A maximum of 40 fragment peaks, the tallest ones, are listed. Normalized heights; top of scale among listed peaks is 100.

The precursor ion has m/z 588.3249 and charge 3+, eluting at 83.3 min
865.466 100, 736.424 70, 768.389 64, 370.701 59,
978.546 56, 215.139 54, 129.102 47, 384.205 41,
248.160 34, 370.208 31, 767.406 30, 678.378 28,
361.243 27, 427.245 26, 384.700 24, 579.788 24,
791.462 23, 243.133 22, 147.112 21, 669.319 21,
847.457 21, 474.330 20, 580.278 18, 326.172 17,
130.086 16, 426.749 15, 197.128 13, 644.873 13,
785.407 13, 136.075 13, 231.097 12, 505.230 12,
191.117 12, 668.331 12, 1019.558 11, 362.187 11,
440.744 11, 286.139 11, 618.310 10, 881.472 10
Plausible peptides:
  QKDKDAVIEFDILTK, 99%
Mods: none
Error: +0.9 ppm
Matched intensity: 70%
Backbone bonds with an ion: 7 of 14
Neutral mass: 1761.953 Da
Interpreted peaks: 129.102 = y1-H2O | 130.086 = y1-NH3 | 147.112 = y1 | 197.128 = int. LT-H2O | 215.139 = int. LT | 243.133 = int. IE | 248.160 = y2 | 286.139 = int. DAV | 361.243 = y3 | 384.205 = b7-H2O 2+ | 384.700 = b7-NH3 2+ | 440.744 = b8-H2O 2+ | 474.330 = y4 | 505.230 = int. IEFD | 668.331 = b6-H2O | 669.319 = b6-NH3 | 736.424 = y6 | 767.406 = b7-H2O | 768.389 = b7-NH3 | 785.407 = b7 | 847.457 = y7-H2O | 865.466 = y7 | 881.472 = b8-NH3 | 978.546 = y8

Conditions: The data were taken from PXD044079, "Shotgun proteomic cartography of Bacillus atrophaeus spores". This sample is of Bacillus atrophaeus ATCC 9372 origin. Recorded for this sample: strain: ATCC 9372; material: spores; extract: SDS-PAGE single band, trypsin digest. Peptides were generated by digestion with trypsin. Note that the instrument was Q Exactive HF.